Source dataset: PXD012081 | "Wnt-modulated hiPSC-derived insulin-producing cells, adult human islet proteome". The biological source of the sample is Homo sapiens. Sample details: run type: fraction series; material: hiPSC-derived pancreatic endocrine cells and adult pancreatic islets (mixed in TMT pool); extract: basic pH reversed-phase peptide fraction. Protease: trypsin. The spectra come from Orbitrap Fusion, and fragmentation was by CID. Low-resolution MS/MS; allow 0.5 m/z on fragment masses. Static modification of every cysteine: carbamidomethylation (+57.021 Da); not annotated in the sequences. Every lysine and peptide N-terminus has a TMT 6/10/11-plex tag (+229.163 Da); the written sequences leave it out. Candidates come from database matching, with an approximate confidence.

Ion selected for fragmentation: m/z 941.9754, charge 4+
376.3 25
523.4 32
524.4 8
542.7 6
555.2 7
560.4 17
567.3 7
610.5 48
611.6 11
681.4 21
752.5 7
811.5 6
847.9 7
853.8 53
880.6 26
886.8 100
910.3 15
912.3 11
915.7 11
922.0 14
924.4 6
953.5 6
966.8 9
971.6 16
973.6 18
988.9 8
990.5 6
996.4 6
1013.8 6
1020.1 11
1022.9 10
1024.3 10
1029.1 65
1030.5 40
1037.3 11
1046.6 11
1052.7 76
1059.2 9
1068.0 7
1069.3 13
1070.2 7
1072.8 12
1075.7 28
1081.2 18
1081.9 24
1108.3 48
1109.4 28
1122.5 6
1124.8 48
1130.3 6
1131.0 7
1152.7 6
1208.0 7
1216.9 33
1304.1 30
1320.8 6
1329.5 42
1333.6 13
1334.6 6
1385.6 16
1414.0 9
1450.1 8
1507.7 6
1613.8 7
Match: TQTPPVSPAPQPTEERLPSS(ph)PVYEDAASFK
Conf.: moderate, 70%
Alternatives: TQTPPVSPAPQPTEERLPS(ph)SPVYEDAASFK [very weak, 15%]; anything else [very weak, 15%]
The fragments leave the site open.
Protein match: Src substrate cortactin (CTTN, Q14247) | Residues: 399-428 | Taxon: Homo sapiens | Precursor neutral mass: 3763.872 Da
Identified fragments (top candidate): y1 (376.3), y2 (523.4), y3 (610.5), y4 (681.4), y5 (752.5), y7 (996.4), y15^2 (988.9), y19^2 (1216.9), y19^3 (811.5), y21^2 (1329.5), y24^3 (971.6), b3 (560.4), b16^2 (973.6), b17^2 (1030.5), b22^2 (1304.1), b23^2 (1385.6), b25^2 (1507.7), y21^3 or b15-H2O^2 (886.8), y2 13C (524.4), y3 13C (611.6)